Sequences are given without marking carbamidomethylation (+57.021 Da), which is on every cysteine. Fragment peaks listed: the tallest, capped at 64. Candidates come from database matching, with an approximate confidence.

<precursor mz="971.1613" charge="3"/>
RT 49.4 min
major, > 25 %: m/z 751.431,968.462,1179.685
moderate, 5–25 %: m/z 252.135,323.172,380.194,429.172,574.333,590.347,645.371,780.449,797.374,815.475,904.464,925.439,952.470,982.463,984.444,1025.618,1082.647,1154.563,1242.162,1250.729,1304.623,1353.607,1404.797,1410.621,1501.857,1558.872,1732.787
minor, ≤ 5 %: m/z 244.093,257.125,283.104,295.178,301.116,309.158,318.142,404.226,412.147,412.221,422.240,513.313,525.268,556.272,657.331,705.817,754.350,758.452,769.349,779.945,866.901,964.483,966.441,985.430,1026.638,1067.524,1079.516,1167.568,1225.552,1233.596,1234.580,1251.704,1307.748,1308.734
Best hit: GDAGQPGEKGSP[+15.9949]GAQGPPGAPGPLGIAGITGAR [medium, 70%]; something unlisted [very low, 30%]
Measured neutral mass: 2910.462 Da
Assignments: {"404.226": "y4", "574.333": "y6", "645.371": "y7", "758.452": "y8", "815.475": "y9", "1025.618": "y11", "513.313": "y11++", "1082.647": "y12", "1179.685": "y13", "590.347": "y13++", "1250.729": "y14", "1307.748": "y15", "1404.797": "y16", "1501.857": "y17", "751.431": "y17++", "1558.872": "y18", "779.945": "y18++", "1242.162": "y28++", "244.093": "b3", "301.116": "b4", "429.172": "b5", "984.444": "b11", "1225.552": "b14", "1353.607": "b15", "1410.621": "b16", "705.817": "b16++", "754.350": "b17++", "1732.787": "b20", "866.901": "b20++", "283.104": "b4-H2O", "412.147": "b5-NH3", "966.441": "b11-H2O", "252.135": "internal GPP", "257.125": "internal AGQ", "309.158": "internal GPPG", "323.172": "internal PPGA", "380.194": "internal QGPP", "412.221": "internal PGEK", "422.240": "internal PGPLG", "556.272": "internal PGEKGS", "780.449": "y18++ isotope"}

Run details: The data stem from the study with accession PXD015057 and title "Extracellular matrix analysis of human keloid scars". Organism(s): Homo sapiens. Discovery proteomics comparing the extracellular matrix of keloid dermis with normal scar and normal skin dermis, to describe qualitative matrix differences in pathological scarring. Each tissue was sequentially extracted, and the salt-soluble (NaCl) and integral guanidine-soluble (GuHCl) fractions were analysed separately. Recorded for this sample: material: dermis (de-epithelialized skin); extract: 4 M guanidine hydrochloride (integral ECM fraction). Proteolysis: trypsin. MS used: Q Exactive.